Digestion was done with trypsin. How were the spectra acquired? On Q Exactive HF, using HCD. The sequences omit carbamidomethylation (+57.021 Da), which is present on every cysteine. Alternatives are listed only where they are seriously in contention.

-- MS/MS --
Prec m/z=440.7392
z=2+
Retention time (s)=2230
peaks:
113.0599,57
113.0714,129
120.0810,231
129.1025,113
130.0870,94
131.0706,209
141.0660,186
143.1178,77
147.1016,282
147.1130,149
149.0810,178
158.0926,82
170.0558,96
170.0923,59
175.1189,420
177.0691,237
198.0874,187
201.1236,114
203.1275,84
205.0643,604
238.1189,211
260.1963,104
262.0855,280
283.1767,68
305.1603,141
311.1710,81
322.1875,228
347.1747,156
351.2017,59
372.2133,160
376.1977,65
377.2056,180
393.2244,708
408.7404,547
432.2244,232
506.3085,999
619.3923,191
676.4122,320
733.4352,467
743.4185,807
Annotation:
mz,ion
175.1189,y1+ +R
322.1875,y2+ +F
393.2244,y3+ +A
506.3085,y4+ +L
619.3923,y5+ +I
676.4122,y6+ +G
733.4352,y7+ +G
205.0643,b2+ +M(ox)G
262.0855,b3+ +G
158.0926,y1-NH3+
305.1603,y2-NH3+
376.1977,y3-NH3+
141.0660,b2-CH4SO+
198.0874,b3-CH4SO+
311.1710,b4-CH4SO+
177.0691,a2+
408.7404,precursor-CH4SO++
432.2244,precursor-NH3++
120.0810,imm(F)
Possible peptides:
1) M(ox)GGILAFR (0.99)
Chemical formula: C39H65N11O10S
Explained intensity: 65%
Backbone bonds with an ion: 7 of 7
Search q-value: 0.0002